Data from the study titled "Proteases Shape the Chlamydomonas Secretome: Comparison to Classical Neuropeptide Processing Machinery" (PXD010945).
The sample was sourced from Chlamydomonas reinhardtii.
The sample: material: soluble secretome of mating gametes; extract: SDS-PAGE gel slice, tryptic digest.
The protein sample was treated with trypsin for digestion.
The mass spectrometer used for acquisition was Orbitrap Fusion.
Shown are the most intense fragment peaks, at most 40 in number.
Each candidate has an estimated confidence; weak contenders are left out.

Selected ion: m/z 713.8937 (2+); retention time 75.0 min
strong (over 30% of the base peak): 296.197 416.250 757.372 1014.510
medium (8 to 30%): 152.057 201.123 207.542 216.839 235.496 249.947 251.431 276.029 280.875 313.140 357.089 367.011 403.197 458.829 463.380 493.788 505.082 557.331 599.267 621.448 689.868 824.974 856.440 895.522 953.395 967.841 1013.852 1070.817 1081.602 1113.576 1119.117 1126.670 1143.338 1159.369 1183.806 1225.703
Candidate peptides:
1) ISIVSAVPEDPATK, probable, 90%
Calculated mass: 1425.7715 Da; Source protein: 5'-nucleotidase (CHLRE_03g180600v5, A0A2K3DXR8); Taxon: Chlamydomonas reinhardtii
Peak identities:
201.123,b2
296.197,b3-H2O
416.250,y4
757.372,y7
856.440,y8
1014.510,y10
1113.576,y11